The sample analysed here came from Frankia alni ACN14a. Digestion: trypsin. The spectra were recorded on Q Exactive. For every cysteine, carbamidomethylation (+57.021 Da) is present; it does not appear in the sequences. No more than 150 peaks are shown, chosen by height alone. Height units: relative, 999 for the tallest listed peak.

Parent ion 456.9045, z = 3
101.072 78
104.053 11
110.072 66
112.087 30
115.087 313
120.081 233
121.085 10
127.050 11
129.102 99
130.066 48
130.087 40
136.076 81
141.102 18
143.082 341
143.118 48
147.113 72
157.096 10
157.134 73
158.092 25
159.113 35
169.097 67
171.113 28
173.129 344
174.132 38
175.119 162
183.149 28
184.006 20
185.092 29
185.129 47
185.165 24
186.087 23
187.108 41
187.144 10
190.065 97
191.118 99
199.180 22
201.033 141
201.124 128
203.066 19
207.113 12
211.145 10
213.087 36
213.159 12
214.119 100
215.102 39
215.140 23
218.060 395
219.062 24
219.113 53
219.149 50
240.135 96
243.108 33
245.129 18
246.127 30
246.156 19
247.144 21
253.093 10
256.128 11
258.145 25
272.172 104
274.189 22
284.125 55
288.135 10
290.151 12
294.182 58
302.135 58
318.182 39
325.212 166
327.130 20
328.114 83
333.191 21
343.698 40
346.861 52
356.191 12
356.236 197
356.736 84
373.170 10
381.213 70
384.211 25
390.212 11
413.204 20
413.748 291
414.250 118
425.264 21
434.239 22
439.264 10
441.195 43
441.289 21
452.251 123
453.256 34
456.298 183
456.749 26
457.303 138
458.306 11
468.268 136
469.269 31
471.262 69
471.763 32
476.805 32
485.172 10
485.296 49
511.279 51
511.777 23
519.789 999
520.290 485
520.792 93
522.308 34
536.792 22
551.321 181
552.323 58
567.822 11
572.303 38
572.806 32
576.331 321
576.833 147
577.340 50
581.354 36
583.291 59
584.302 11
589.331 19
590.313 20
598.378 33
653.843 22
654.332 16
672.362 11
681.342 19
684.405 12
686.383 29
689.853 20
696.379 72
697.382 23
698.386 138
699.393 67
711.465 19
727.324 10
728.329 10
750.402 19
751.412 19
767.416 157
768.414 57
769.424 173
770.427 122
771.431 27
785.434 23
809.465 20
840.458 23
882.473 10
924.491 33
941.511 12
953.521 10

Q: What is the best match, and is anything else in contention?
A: GCLPDDLLGRPR (99%)

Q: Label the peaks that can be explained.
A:
- Imm-R-17, 112.087
- y1-17, 158.092
- y1, 175.119
- a2, 190.065
- b2, 218.060
- b2 iso1, 219.062
- y2, 272.172
- int PDD, 328.114
- y9^3+, 346.861
- y6^2+, 356.236
- y6^2+ iso1, 356.736
- y7^2+, 413.748
- y7^2+ iso1, 414.250
- int LPDD, 441.195
- y4-17, 468.268
- y4-17 iso1, 469.269
- y8^2+, 471.262
- y8^2+ iso1, 471.763
- y4, 485.296
- y9-17^2+, 511.279
- y9-17^2+ iso1, 511.777
- y9^2+, 519.789
- y9^2+ iso1, 520.290
- y9^2+ iso2, 520.792
- y10-17^2+, 567.822
- y10^2+, 576.331
- y10^2+ iso1, 576.833
- y10^2+ iso2, 577.340
- y5-17, 581.354
- y5, 598.378
- y6, 711.465
- y7-17, 809.465
- y8-17, 924.491
- y8, 941.511
Probably mixed in: AAAFVASFK, charge 2, m/z 456.25; its peaks: b2 143.082, y1 147.113, b3 214.119, y2 294.182, y3 381.213, y4 452.251, y5 551.321, y6 698.386, y7 769.424, y8 840.458